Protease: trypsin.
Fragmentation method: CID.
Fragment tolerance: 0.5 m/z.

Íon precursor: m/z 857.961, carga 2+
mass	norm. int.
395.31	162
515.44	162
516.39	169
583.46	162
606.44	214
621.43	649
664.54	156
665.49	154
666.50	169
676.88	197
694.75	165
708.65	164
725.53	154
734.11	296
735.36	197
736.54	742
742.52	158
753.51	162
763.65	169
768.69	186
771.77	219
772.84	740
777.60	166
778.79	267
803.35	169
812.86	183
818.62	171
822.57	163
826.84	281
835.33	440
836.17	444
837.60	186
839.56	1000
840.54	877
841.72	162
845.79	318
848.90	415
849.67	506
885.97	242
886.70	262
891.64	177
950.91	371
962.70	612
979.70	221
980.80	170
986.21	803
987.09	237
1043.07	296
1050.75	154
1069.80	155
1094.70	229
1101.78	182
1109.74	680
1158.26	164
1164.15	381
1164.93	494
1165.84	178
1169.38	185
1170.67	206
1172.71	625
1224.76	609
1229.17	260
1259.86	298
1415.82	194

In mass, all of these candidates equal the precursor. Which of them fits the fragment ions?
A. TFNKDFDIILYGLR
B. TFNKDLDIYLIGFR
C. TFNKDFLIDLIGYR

TFNKDFLIDLIGYR, option C. Match counts for b and y ions: 9 for A, 6 for B and 13 for C.

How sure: confident, 99%
Peak assignments:
mz,ion
736.54,y6
1109.74,y9
621.43,y5
962.70,y8
1224.76,y10
848.90,p-H2O++
734.11,y12++
1094.70,b9
979.70,b8
606.44,b5
980.80,b8 M+1
395.31,y3
753.51,b6